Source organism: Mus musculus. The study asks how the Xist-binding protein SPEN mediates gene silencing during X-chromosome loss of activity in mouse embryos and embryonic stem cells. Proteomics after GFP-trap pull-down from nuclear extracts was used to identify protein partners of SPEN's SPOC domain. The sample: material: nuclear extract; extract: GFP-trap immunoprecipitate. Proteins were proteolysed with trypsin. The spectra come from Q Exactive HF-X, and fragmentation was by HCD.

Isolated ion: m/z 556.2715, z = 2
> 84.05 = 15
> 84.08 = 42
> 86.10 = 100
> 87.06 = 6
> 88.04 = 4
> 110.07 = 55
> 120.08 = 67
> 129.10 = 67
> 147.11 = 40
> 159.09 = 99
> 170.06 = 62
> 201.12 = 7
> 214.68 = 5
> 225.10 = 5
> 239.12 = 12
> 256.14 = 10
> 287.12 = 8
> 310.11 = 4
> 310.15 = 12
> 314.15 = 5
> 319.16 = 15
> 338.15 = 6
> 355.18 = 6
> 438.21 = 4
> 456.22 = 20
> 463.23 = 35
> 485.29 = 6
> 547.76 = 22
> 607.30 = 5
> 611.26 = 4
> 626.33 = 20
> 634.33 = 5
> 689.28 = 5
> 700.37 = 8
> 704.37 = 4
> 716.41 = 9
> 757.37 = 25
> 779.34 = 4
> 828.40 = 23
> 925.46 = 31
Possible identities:
1. WPAMGIHGDK: 0.99
Theoretical neutral mass: 1110.5280 Da
Mass error: +0.4 ppm
Matched intensity: 71%
Species: Mus musculus
Order not fixed by the main ion series: G5-I6, G8-D9
Explained peaks:
y1 147.11
y3 319.16
y4 456.22
y6 626.33
y7 757.37
y8 828.40
y9 925.46
y9++ 463.23
b3 355.18
y1-H2O 129.10
y4-H2O 438.21
a2 256.14
prec-NH3++ 547.76
int HGD 310.11
int PAMGIH 607.30
immonium K-NH3 84.08
immonium L/I 86.10
immonium D 88.04
immonium H 110.07
immonium W 159.09